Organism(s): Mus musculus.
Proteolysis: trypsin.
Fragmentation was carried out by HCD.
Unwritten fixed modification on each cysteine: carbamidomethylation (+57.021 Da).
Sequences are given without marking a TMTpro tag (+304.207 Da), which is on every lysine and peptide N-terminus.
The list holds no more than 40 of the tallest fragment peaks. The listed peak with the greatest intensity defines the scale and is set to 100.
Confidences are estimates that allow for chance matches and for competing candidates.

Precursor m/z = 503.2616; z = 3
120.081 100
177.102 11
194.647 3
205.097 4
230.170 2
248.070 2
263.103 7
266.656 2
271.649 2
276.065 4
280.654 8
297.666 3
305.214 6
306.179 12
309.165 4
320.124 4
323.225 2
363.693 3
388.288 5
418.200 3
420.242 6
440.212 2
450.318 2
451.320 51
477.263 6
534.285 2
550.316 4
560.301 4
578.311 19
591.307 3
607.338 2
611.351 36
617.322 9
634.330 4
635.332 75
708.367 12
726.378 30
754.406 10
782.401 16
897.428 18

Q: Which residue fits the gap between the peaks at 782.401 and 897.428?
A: The gap comes to 115.027. The residue that fits is aspartate (D), residue mass 115.027.

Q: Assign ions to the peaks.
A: [(451.320, "y1"), (611.351, "y2"), (306.179, "y2++"), (726.378, "y3"), (363.693, "y3++"), (420.242, "b1"), (477.263, "b2"), (578.311, "b3"), (635.332, "b4"), (782.401, "b5"), (897.428, "b6"), (297.666, "y2-NH3++"), (708.367, "y3-H2O"), (560.301, "b3-H2O"), (617.322, "b4-H2O"), (550.316, "a3"), (607.338, "a4"), (754.406, "a5"), (177.102, "internal GF-CO"), (205.097, "internal GF"), (248.070, "internal DC-CO"), (263.103, "internal FD"), (276.065, "internal DC"), (320.124, "internal GFD"), (120.081, "immonium F"), (305.214, "tag ion")]

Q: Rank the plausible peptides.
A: DGTGFDCK
Certainty: 0.99

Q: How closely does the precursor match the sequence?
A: The m/z calculates to 503.2617, so the error is -0.3 ppm.